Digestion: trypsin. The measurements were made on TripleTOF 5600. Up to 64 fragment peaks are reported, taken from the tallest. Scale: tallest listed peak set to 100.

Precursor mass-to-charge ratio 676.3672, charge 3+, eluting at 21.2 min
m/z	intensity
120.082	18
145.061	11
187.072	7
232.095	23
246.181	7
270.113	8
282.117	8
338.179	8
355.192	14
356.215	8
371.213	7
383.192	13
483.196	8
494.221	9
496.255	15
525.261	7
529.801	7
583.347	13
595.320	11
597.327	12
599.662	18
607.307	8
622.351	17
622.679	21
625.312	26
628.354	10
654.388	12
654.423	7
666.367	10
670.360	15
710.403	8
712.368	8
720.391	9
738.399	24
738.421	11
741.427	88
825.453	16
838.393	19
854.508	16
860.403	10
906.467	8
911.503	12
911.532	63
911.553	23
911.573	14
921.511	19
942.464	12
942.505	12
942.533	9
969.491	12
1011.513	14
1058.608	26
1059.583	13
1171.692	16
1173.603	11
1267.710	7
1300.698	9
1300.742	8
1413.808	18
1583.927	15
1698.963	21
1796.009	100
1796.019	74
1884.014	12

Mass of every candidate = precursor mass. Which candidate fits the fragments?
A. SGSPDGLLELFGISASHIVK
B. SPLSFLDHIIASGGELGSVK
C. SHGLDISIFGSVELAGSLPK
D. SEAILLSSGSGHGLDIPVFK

Pick A, SGSPDGLLELFGISASHIVK. Matched b and y ion counts: 18 for A, 2 for B, 2 for C and 0 for D.

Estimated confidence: 99%
Ion assignments: 120.08 [imm F]; 145.06 [b2]; 232.10 [b3]; 246.18 [y2]; 371.21 [y7(2+)]; 383.19 [internal PDGL]; 529.80 [y10(2+)]; 583.35 [y5]; 628.35 [y18(3+)]; 654.39 [y6]; 670.36 [parent-18(3+)]; 741.43 [y7]; 838.39 [b9-18]; 854.51 [y8]; 911.53 [y9]; 969.49 [b10]; 1058.61 [y10]; 1171.69 [y11]; 1300.74 [y12]; 1413.81 [y13]; 1583.93 [y15]; 1698.96 [y16]; 1796.01 [y17]